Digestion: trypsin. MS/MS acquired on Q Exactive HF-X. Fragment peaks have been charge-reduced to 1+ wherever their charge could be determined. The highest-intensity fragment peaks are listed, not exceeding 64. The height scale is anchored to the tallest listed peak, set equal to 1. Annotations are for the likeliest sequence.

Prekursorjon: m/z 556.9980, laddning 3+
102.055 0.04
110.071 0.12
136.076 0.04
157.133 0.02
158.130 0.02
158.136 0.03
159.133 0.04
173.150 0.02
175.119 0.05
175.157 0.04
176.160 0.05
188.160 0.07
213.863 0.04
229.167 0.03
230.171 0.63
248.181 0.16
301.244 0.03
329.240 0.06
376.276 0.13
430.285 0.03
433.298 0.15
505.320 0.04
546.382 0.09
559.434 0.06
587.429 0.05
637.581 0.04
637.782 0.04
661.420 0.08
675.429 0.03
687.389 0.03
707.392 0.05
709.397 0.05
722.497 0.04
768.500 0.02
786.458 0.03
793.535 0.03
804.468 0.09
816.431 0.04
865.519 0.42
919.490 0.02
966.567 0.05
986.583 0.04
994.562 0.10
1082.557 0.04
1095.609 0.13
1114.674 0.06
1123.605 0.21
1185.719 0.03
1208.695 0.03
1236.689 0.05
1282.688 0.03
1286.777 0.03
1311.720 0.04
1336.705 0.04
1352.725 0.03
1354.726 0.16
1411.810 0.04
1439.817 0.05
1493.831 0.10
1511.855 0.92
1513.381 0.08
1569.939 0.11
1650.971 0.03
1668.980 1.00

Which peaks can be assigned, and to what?
mz,ion
376.276,y1 +K[+229.1629]
433.298,y2 +G
546.382,y3 +L
675.429,y4 +E
804.468,y5 +E
919.490,y6 +D
1082.557,y7 +Y
587.429,b1 +[+229.1629]-K[+229.1629]
865.519,b3 +YD
994.562,b4 +E
1123.605,b5 +E
1236.689,b6 +L
786.458,y5-H2O
559.434,a1
722.497,a2
966.567,a4
1095.609,a5
1208.695,a6
1668.980,precursor
102.055,Imm-E
136.076,Imm-Y
230.171,intact tag

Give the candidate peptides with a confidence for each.
[+229.1629]-K[+229.1629]YDEELGK[+229.1629]
Assignment confidence: 0.99

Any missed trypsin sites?
Yes; the enzyme missed 1, after K1.

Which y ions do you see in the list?
y1, y2, y3, y4, y5, y6 and y7.

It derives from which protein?
SPATS2-like protein (SPATS2L, Q9NUQ6), residues 326 to 333.

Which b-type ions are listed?
b1, b3, b4, b5 and b6.